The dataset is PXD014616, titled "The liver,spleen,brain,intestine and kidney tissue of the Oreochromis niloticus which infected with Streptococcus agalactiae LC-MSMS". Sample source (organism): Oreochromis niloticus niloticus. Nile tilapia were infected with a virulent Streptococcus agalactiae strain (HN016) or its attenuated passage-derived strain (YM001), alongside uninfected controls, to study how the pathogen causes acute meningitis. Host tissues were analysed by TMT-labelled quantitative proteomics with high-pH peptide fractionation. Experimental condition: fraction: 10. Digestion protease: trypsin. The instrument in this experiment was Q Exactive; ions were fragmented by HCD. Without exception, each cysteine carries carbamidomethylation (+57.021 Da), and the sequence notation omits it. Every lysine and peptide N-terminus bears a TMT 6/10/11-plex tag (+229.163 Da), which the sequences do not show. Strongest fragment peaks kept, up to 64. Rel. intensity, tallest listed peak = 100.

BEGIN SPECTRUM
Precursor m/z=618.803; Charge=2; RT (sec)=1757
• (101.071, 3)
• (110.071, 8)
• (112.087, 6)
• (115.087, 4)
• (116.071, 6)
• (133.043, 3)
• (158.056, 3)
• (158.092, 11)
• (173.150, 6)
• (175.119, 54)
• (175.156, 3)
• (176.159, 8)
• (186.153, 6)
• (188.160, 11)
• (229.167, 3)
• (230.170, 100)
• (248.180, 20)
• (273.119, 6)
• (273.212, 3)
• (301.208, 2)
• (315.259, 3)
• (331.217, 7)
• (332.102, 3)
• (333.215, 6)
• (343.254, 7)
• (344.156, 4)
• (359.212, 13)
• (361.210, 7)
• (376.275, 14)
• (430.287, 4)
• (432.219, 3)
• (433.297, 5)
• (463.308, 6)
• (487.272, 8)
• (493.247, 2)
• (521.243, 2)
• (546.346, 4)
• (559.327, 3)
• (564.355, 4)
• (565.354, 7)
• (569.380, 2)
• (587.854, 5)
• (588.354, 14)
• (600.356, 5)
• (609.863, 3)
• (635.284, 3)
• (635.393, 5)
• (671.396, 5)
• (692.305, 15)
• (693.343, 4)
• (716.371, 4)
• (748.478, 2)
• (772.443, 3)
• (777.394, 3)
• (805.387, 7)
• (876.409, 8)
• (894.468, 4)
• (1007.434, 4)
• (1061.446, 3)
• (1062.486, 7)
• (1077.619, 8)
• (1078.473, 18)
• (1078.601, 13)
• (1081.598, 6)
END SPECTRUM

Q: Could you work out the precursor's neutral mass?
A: Neutral mass: 1235.591 Da; formula: (m/z − 1.00728) × 2.

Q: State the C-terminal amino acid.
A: The residue is arginine (R).

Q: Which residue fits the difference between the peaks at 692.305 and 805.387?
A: Measured gap 113.082 versus residue mass 113.084: a match to leucine or isoleucine (L/I).

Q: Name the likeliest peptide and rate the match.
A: MCGGGIAADR
Chance of being right: 0.99

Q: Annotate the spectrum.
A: immonium R-NH3 = 112.087, immonium C(cam) = 133.043, y1-NH3 = 158.092, y1 = 175.119, intact tag = 230.170, y2-NH3 = 273.119, CGGG internal = 332.102, a1 = 333.215, y3-NH3 = 344.156, b1 = 361.210, y4 = 432.219, a2 = 493.247, b2 = 521.243, b4 = 635.284, b5 = 692.305, y8 = 716.371, a6 = 777.394, b6 = 805.387, y9 = 876.409, b9 = 1062.486